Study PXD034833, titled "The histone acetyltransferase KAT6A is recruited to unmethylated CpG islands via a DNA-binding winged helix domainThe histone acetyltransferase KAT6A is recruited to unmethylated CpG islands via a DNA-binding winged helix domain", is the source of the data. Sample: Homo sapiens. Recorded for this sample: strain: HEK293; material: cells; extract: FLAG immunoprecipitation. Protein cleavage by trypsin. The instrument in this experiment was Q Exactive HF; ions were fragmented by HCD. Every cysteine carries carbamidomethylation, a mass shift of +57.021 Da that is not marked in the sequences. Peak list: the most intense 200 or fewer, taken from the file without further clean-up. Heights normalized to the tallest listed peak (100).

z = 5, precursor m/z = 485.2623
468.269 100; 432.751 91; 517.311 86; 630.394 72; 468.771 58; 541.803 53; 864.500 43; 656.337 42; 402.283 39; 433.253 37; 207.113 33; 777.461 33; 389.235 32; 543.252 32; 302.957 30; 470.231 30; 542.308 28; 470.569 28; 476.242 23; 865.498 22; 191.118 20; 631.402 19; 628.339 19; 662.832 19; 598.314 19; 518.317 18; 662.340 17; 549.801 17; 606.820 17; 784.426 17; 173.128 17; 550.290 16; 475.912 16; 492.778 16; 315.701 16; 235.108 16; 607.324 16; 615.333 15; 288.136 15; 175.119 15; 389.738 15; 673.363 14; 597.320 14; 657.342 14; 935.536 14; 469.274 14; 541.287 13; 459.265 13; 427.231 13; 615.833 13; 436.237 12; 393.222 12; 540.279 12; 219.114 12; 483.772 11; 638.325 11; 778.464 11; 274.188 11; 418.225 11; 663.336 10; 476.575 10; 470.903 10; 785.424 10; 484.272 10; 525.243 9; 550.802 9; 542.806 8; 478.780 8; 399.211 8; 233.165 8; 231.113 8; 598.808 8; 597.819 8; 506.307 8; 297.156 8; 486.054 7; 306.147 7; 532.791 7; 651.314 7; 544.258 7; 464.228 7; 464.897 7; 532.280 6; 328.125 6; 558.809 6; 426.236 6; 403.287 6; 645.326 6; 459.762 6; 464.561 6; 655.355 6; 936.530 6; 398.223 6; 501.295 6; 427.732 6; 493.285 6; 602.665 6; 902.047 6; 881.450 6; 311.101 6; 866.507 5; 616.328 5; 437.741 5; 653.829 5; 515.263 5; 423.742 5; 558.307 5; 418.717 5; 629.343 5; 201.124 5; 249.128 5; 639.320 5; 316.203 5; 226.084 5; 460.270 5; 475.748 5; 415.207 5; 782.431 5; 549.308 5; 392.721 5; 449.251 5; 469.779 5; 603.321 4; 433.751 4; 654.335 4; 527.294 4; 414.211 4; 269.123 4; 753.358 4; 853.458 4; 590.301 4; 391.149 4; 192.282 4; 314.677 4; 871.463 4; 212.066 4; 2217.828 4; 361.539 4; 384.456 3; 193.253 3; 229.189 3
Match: EREQIKSLNNQFASFIDKVR (99%)
Mods: none
Formula: C106H172N32O33
Calculated monoisotopic mass: 2421.2765 Da
Precursor error: -0.6 ppm
Share of listed intensity explained: 69%
From protein: Keratin, type II cytoskeletal 1 (KRT1, P04264)
Residues: 180-199
Organism: Homo sapiens
Residues whose order the peaks leave open: E1-Q4
Peak labels:
y1 175.119
y2 274.188
y3 402.283
y4 517.311
y5 630.394
y5^2 315.701
y6 777.461
y6^2 389.235
y7 864.500
y7^2 432.751
y8 935.536
y8^2 468.269
y9^2 541.803
y9^3 361.539
b4 543.252
b5 656.337
b6 784.426
b6^2 392.721
b7 871.463
b7^2 436.237
b8^2 492.778
b9^2 549.801
b10^2 606.820
y7-H2O^2 423.742
y8-H2O^2 459.265
y10-NH3^2 597.320
b2-NH3 269.123
b4-H2O 525.243
b5-H2O 638.325
b7-H2O 853.458
b7-H2O^2 427.231
b9-NH3^2 541.287
b11-NH3^2 662.340
a5 628.339
internal SL-CO 173.128
internal FA-CO 191.118
internal SL 201.124
internal SF-CO 207.113
internal FA 219.114
internal SF 235.108
internal FAS-H2O 288.136
internal FAS 306.147
internal REQ 414.211
internal REQI 527.294
y5^2+i 316.203
y6^2+i 389.738
y3+i 403.287
b7-H2O^2+i 427.732
y7^2+i 433.253
y7^2+2i 433.751
y8^2+i 468.771
y8^2+2i 469.274
y8^2+3i 469.779
b8^2+i 493.285
y4+i 518.317
y9^2+i 542.308
y9^2+2i 542.806
b4+i 544.258
y10-NH3^2+i 597.819
b10^2+i 607.324
a5+i 629.343
y5+i 631.402
b5+i 657.342
y6+i 778.464
b6+i 785.424
y7+i 865.498
y7+2i 866.507